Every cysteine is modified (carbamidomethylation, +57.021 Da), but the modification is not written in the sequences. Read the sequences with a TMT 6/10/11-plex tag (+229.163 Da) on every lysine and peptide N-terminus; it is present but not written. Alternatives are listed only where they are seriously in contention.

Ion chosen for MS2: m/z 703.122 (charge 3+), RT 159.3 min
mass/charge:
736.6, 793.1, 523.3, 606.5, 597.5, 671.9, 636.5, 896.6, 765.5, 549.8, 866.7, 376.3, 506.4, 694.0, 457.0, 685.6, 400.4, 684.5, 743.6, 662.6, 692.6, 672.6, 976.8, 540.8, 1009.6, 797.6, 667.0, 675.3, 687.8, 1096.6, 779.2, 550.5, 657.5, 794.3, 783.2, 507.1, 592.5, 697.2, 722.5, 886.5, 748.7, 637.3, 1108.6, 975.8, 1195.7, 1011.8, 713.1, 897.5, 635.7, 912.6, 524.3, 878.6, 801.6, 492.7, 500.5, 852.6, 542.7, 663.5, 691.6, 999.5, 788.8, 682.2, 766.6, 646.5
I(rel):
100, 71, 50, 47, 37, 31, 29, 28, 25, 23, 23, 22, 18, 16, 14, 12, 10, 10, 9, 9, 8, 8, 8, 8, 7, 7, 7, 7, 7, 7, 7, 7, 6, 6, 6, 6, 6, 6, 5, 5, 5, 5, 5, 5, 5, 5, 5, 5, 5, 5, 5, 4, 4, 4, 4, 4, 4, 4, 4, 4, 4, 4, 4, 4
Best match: KLVIVSLMELFK
ID confidence: very high
Elemental formula: C92[13C]12H178N17[15N]3O22S; Bonds covered: 9 of 11; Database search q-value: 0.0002; Species: Homo sapiens; Precursor neutral mass: 2106.344 Da; Order not fixed by the main ion series: K1-V3
Labelled peaks:
m/z 376.3: y1
m/z 400.4: b3++
m/z 457.0: b4++
m/z 506.4: y2-NH3 or b5++
m/z 523.3: y2
m/z 524.3: y2 isotope
m/z 549.8: b6++
m/z 597.5: b7-H2O++
m/z 606.5: b7++
m/z 636.5: y3
m/z 637.3: y3 isotope
m/z 671.9: b8++
m/z 672.6: a2
m/z 736.6: b9++
m/z 765.5: y4
m/z 766.6: y4 isotope
m/z 793.1: b10++
m/z 866.7: b11++
m/z 878.6: y5-H2O
m/z 896.6: y5
m/z 897.5: y5 isotope
m/z 912.6: b4
m/z 1009.6: y6
m/z 1011.8: b5
m/z 1096.6: y7
m/z 1195.7: y8

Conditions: The sample was taken from Homo sapiens. Peptides were produced with trypsin as the protease. The mass spectrometer used was Orbitrap Fusion Lumos, with CID as the fragmentation method. Expect fragment mass errors of up to 0.5 m/z.